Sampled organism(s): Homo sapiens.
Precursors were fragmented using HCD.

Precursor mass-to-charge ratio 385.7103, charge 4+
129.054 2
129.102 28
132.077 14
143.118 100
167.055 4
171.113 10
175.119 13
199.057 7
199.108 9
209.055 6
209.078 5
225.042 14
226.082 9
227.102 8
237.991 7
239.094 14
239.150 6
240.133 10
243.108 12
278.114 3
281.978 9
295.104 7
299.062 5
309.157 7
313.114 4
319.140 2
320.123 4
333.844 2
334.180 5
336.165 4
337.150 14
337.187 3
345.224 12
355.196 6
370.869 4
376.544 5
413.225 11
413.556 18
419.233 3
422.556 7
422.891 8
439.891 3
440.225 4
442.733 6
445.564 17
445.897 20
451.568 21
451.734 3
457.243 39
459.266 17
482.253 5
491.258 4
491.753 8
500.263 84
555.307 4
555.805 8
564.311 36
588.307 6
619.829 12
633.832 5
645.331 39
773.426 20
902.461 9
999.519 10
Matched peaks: 175.119: y1, 345.224: y3, 459.266: y4, 588.307: y5, 645.331: y6, 773.426: y7, 902.461: y8, 451.734: y8++, 999.519: y9, 500.263: y9++, 333.844: y9+++, 564.311: y10++, 376.544: y10+++, 419.233: y11+++, 457.243: y12+++, 171.113: b2, 442.733: y8-H2O++, 491.258: y9-H2O++, 491.753: y9-NH3++, 555.307: y10-H2O++, 619.829: y11-NH3++, 143.118: a2, 199.108: PE-CO internal, 227.102: PE internal, 243.108: NQ internal, 337.187: KPE-H2O internal, 355.196: KPE internal
ID: GLNQKPEKGENGIR
Estimated probability: 99%
Modifications: none
Chemical formula: C64H110N22O22
Calculated mass: 1538.8165 Da
Error: -2.9 ppm
Intensity explained: 60%
Source protein: Solute carrier family 15 member 1 (SLC15A1, P46059)
Protein positions: 476-489
Taxon: Homo sapiens
Measured neutral mass: 1538.812 Da